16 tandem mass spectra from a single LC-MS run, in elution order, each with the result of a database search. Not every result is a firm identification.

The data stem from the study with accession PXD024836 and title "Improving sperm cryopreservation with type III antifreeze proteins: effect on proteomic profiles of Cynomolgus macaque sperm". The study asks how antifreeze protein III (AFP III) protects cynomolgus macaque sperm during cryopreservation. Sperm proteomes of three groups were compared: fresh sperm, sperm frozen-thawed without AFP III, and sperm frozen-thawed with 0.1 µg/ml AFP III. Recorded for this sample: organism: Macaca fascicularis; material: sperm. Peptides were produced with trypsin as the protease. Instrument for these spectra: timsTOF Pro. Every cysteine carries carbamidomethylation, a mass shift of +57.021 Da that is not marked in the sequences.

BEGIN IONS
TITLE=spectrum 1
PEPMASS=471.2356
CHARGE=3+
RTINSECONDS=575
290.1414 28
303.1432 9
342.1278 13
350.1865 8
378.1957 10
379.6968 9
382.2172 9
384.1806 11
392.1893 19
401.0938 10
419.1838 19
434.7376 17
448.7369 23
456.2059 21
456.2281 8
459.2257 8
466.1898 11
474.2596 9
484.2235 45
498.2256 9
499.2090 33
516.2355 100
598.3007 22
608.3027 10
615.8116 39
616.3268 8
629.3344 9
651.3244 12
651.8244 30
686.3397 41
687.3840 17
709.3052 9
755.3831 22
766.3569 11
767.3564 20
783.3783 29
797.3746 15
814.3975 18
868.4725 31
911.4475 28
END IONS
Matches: no confident match

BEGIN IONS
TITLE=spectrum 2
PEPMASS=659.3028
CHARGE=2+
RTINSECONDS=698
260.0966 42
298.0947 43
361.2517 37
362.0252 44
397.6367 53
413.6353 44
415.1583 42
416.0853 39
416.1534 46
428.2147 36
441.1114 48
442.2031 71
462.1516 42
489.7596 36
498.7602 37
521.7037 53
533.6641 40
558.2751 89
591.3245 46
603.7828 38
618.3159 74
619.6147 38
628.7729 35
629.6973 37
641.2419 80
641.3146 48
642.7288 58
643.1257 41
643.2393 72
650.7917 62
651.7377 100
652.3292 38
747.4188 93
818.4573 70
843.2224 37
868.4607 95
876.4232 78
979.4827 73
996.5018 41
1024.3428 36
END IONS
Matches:
* DSHCAGVTETLK - 99%
Precursor error: -9.1 ppm
Assigned peaks: 747.42 y7, 558.28 y10^2, 818.46 y8, 650.79 p-NH3^2, 591.32 y5, 361.25 y3, 489.76 y9^2

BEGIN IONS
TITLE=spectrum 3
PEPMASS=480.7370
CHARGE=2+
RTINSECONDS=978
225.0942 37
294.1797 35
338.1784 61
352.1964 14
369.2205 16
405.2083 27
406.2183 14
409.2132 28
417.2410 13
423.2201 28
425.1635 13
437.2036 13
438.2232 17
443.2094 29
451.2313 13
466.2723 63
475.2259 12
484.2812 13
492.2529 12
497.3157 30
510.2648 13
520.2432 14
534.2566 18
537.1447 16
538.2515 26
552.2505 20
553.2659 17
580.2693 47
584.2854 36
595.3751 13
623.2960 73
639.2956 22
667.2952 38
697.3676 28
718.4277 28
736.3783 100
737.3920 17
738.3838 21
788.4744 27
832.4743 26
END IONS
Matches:
* SHLAEEFK - 98%
Precursor error: -12.3 ppm
Assigned peaks: 736.38 y6, 623.30 y5, 338.18 b3, 667.30 b6, 225.09 b2, 294.18 y2, 443.21 int. LAEE, 423.22 y3, 409.21 b4, 405.21 y3-H2O, 538.25 b5, 552.25 y4, 534.26 y4-H2O, 520.24 b5-H2O

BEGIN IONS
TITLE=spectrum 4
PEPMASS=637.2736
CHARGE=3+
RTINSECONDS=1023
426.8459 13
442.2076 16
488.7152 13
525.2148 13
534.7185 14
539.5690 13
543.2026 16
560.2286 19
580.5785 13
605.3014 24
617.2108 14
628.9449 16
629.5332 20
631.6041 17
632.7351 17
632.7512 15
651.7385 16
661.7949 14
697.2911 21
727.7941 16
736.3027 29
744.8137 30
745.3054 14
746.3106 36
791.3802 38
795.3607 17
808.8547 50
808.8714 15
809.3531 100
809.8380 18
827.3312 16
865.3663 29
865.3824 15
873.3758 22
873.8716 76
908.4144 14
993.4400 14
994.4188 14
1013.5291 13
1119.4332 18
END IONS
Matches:
* YEKPQCQ(-nh3)SDWQCLGK - 60%
* YEKPQ(-nh3)CQSDWQCLGK - 15%
Same sequence; the site is what is uncertain.
Assigned peaks, assuming the first: 809.35 y13^2, 873.87 y14^2, 791.38 y6, 865.37 y14-NH3^2, 736.30 y12-H2O^2, 605.30 y5, 1119.43 b9, 632.75 y10^2, 993.44 y8, 745.31 y12^2

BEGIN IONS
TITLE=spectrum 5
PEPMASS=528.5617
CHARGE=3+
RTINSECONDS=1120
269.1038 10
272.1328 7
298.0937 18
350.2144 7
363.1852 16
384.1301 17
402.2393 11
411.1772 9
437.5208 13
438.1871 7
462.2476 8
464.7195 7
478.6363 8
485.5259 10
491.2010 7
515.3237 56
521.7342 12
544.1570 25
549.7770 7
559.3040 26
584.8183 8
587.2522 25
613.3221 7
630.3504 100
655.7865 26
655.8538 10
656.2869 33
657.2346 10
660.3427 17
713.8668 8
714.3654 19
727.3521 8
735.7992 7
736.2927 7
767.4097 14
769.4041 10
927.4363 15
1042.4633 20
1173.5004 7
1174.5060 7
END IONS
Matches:
* LCHMDCHDLLNR - 99%
Precursor error: -10.7 ppm
Assigned peaks: 630.35 y5, 515.32 y4, 656.29 y10^2 13C, 655.79 y10^2, 587.25 y9^2, 544.16 int. CHMD, 1042.46 y8, 298.09 int. CH, 384.13 int. HMD, 927.44 y7, 767.41 y6, 437.52 y10^3, 521.73 y8^2, 402.24 y3, 269.10 int. HM, 657.23 b5, 411.18 b3, 613.32 y5-NH3, 272.13 y2-NH3, 1174.51 y9 13C, 1173.50 y9, 735.80 y11^2

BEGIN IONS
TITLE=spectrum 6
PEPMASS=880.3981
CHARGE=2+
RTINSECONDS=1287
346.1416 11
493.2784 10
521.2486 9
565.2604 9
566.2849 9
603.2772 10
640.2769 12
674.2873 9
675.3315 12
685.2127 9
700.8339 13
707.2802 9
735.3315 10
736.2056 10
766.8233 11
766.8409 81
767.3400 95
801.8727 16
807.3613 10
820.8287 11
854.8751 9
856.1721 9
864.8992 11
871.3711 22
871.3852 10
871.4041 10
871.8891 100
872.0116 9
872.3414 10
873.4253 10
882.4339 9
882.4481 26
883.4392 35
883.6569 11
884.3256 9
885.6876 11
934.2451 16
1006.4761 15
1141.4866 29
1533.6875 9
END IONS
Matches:
* QVPASHDSELMASMTR - 45%
Assigned peaks: 871.89 p-NH3^2, 767.34 y14^2 13C, 766.84 y14^2, 735.33 b7, 807.36 y15-H2O^2, 603.28 b6-NH3, 871.40 p-H2O^2, 674.29 y12-NH3^2

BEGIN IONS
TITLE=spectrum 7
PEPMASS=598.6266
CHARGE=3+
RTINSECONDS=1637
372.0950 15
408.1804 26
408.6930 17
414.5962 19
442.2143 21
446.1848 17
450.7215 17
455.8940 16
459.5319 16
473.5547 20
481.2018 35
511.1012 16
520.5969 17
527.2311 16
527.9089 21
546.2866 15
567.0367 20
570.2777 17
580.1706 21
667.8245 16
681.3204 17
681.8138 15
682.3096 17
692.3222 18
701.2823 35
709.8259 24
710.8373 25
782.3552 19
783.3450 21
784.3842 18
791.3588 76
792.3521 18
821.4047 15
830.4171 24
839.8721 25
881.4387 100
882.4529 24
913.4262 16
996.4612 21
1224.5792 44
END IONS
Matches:
* IVYGHLDDPAGQEIE(-h2o)R - 15%
* IVYGHLDDPAGQE(-h2o)IER - 15%
Same sequence; the site is what is uncertain.
Assigned peaks, assuming the first: 881.44 y8, 791.36 y14^2, 1224.58 y11, 481.20 int. HLDD, 709.83 y13^2, 996.46 y9, 527.91 y14^3, 473.55 y13^3, 782.36 y14-H2O^2, 784.38 y7, 681.32 y12^2, 913.43 b8

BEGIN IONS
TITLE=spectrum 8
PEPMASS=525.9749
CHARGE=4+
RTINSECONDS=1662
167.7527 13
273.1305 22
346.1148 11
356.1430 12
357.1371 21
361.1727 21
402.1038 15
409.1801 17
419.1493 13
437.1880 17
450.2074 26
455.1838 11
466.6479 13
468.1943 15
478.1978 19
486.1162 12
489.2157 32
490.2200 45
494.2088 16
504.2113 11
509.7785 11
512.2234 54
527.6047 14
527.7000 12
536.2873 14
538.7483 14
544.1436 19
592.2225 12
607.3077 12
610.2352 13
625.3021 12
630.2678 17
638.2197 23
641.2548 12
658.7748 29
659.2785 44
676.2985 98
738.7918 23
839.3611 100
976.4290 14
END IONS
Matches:
* MHSVGICGS(-h2o)DVHYWEEGR - 45%
* MHSVGICGSD(-h2o)VHYWEEGR - 45%
Same sequence; the site is what is uncertain.
Assigned peaks, assuming the first: 839.36 y6, 676.30 y5, 512.22 b5, 490.22 y4, 659.28 y5-NH3, 658.77 y11^2, 738.79 y12^2, 361.17 y3, 437.19 b4-H2O, 630.27 y10^2, 494.21 b5-H2O, 402.10 int. CGS(-h2o)D, 976.43 y7, 625.30 b6

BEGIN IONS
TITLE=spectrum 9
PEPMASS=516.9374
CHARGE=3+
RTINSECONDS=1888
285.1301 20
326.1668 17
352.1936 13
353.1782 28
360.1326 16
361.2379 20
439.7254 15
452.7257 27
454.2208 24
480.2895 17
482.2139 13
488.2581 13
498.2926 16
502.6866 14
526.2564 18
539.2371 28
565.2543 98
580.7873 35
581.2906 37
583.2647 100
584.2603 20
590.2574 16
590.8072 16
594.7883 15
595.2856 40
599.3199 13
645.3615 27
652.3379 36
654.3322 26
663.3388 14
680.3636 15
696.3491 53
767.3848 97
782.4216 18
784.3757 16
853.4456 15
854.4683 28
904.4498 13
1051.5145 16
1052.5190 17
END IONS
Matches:
* QIEET(-h2o)LAHFHLTK - 45%
* QIE(-h2o)ETLAHFHLTK - 25%
* QIEE(-h2o)TLAHFHLTK - 20%
Same sequence; the site is what is uncertain.
Assigned peaks, assuming the first: 583.26 b5, 565.25 b5-H2O, 767.38 b7, 696.35 b6, 581.29 y10-NH3^2, 353.18 b3-H2O, 645.36 y5, 452.73 b8^2, 654.33 y11^2, 285.13 int. HF, 361.24 y3, 782.42 y6, 526.26 b9^2, 326.17 int. ET(-h2o)L, 1052.52 b9 13C, 480.29 y4-H2O, 498.29 y4, 1051.51 b9, 594.79 b10^2, 853.45 y7, 352.19 int. HLT, 904.45 b8, 482.21 b4-H2O

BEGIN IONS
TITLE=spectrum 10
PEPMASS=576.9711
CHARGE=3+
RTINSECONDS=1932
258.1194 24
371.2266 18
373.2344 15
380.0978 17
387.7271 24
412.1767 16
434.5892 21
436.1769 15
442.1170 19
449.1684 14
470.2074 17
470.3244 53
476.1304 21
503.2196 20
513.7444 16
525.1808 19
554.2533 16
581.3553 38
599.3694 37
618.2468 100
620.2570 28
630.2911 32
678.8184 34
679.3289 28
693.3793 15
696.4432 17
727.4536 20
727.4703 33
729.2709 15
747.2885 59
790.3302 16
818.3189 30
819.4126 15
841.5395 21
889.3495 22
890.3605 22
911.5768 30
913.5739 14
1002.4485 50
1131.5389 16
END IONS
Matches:
* QFSSADE(-h2o)AALKEPIIK - 35%
* QFSSAD(-h2o)EAALKEPIIK - 25%
* QFS(-h2o)SADEAALKEPIIK - 15%
* QFSS(-h2o)ADEAALKEPIIK - 15%
Same sequence; the site is what is uncertain.
Assigned peaks, assuming the first: 618.25 b6-H2O, 747.29 b7, 470.32 y4, 1002.45 b10, 581.36 y5-H2O, 599.37 y5, 678.82 b13^2, 727.47 y6, 630.29 b12^2, 818.32 b8, 911.58 y8, 258.12 b2-H2O, 890.36 b9 13C, 889.35 b9, 503.22 b5-H2O, 371.23 int. LKE, 790.33 a8, 729.27 b7-H2O

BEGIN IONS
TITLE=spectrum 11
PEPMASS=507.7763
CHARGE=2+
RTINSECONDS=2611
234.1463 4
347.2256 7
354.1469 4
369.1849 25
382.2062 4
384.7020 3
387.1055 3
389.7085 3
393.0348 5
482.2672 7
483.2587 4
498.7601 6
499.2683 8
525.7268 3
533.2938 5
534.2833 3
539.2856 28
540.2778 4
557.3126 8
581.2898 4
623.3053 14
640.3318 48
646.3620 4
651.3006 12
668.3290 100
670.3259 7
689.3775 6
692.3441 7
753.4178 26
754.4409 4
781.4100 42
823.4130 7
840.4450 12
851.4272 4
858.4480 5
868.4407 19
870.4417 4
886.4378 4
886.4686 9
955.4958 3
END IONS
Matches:
* RPDLGELSK - 99%
Precursor error: -12.3 ppm
Assigned peaks: 668.33 b6, 640.33 a6, 781.41 b7, 539.29 b5, 753.42 a7, 369.18 b3, 868.44 b8, 840.45 y8-H2O, 651.30 b6-NH3, 499.27 p-NH3^2, 347.23 y3, 482.27 b4, 533.29 y5, 858.45 y8, 234.15 y2, 646.36 y6, 382.21 b7-H2O^2, 851.43 b8-NH3

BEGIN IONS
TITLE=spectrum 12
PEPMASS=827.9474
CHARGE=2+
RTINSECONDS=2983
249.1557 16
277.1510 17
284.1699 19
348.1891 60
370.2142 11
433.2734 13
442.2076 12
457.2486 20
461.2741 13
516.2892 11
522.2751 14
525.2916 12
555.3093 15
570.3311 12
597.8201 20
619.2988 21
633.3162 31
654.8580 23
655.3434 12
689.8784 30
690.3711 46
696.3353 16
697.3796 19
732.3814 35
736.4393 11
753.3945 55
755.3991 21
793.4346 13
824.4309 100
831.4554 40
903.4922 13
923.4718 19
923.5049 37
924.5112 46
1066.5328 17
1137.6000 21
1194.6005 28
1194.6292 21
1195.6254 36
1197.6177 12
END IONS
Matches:
* IYAIGDVVAGPMLAHK - 99%
Precursor error: -6.6 ppm
Assigned peaks: 824.43 y8, 348.19 b3, 753.39 y7, 831.46 b8, 923.50 y9, 732.38 b7, 633.32 b6, 689.88 y14^2, 1137.60 y11, 1194.63 y12, 597.82 y12^2, 284.17 y2, 277.15 b2, 249.16 a2, 461.27 b4

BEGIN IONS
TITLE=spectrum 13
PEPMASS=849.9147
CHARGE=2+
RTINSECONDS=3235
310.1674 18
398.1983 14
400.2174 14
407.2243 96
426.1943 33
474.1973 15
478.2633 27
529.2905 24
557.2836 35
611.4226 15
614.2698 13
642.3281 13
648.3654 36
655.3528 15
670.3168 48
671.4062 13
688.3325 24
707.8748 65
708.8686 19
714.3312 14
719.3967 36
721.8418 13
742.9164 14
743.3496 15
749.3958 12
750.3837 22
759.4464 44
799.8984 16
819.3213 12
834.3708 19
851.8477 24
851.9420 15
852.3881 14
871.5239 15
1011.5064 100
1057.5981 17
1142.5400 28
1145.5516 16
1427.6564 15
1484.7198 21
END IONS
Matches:
* TLDGGLMYEAGLAPYK - 90%
Precursor error: -10.9 ppm
Assigned peaks: 1011.51 y9, 407.22 y3, 670.32 b7-H2O, 648.37 y6, 719.40 y7, 557.28 b6, 426.19 b5-H2O, 1142.54 y10, 478.26 y4, 688.33 b7, 529.29 a6, 1484.72 y14, 310.17 y2

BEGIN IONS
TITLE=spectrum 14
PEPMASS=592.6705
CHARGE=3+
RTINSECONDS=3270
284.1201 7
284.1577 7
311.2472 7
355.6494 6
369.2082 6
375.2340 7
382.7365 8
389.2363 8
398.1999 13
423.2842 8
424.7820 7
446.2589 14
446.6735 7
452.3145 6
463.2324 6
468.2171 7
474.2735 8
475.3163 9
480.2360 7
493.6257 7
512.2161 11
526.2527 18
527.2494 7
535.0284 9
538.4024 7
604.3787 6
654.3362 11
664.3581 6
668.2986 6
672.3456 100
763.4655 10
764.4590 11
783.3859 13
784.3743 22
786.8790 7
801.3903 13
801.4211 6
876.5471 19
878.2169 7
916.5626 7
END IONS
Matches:
* DT(-h2o)IIKPLLVEPEGLEK - 20%
* D(-h2o)TIIKPLLVEPEGLEK - 15%
Same sequence; the site is what is uncertain.
Assigned peaks, assuming the first: 672.35 y6, 876.55 b8, 446.26 y4, 783.39 y7-H2O, 801.39 y7, 654.34 y6-H2O, 763.47 b7, 389.24 y3, 284.16 a3, 284.12 int. PEG

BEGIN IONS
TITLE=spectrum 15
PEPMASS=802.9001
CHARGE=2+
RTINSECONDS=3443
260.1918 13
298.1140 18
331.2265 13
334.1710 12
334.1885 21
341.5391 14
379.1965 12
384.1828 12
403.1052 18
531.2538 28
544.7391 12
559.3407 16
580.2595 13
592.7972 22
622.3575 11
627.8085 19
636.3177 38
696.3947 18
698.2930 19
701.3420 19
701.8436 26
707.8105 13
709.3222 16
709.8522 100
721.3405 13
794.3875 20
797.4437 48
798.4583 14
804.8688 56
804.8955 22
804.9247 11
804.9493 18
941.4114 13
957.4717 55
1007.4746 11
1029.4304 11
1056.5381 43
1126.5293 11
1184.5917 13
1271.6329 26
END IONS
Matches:
* SVFSQVCTHLDALK - 99%
Precursor error: -10.7 ppm
Assigned peaks: 709.85 y12^2, 957.47 y8, 797.44 y7, 1056.54 y9, 636.32 y11^2, 531.25 b5-H2O, 1271.63 y11, 701.84 y12-NH3^2 13C, 592.80 y10^2, 794.39 p-NH3^2, 701.34 y12-NH3^2, 627.81 y11-NH3^2, 696.39 y6, 559.34 y5, 721.34 b13-NH3^2, 1184.59 y10, 260.19 y2, 331.23 y3, 334.17 b3, 1029.43 b9-NH3

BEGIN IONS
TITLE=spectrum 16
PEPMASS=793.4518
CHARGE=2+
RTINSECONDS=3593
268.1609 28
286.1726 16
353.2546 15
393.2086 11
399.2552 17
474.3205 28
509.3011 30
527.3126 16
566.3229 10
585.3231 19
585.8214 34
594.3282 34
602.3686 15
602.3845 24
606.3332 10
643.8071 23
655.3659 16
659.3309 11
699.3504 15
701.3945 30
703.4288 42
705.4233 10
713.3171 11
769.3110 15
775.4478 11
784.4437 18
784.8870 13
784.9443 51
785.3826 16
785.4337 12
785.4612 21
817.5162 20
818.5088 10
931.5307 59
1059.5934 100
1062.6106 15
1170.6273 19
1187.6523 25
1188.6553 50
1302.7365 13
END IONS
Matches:
* LATIQQN(deam)LTQLTLK - 95%
Precursor error: -12.4 ppm
Assigned peaks: 1059.59 y9, 931.53 y8, 784.94 p-NH3^2, 703.43 y6, 585.82 y10-NH3^2, 594.33 y10^2, 509.30 b5-H2O, 701.39 y12^2, 268.16 b3-H2O, 474.32 y4, 1187.65 y10, 602.38 y5, 585.32 y10-H2O^2, 1170.63 y10-NH3, 784.44 p-H2O^2, 399.26 b4, 286.17 b3, 655.37 b6, 527.31 b5